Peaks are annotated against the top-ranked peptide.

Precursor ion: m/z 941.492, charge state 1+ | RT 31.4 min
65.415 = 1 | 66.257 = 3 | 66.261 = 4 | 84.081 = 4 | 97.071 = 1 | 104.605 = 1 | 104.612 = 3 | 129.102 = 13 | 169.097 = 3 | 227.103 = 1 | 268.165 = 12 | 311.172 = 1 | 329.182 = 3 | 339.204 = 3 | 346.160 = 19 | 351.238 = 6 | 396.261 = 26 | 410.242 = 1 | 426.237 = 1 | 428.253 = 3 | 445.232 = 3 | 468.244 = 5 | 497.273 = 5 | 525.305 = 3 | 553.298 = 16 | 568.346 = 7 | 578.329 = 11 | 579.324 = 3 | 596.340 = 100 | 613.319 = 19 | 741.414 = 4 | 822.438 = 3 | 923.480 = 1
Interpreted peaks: 596.340 is b6; 396.261 is KPAV internal; 613.319 is y6; 346.160 is y3; 268.165 is PAV internal; 578.329 is b6-18; 568.346 is a6; 497.273 is b5; 84.081 is K-17 immonium; 741.414 is y7; 329.182 is b3; 445.232 is y4; 169.097 is PA internal; 822.438 is b8; 923.480 is precursor-18; 227.103 is PE internal; 426.237 is b4
Assignment: AEKPAVPET [99%]
Share of listed intensity explained: 77%
Cleavages seen: 6 of 8
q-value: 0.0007
Protein: DNA methyltransferase 1-associated protein 1 (DMAP1, Q9NPF5)
Protein positions: 299-307
Protein's organism: Homo sapiens

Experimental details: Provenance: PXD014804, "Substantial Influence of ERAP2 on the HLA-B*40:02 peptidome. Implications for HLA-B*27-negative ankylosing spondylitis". The sample comes from Homo sapiens. A protease was not used on the sample before the peptides were measured. Acquisition: HCD on Q Exactive.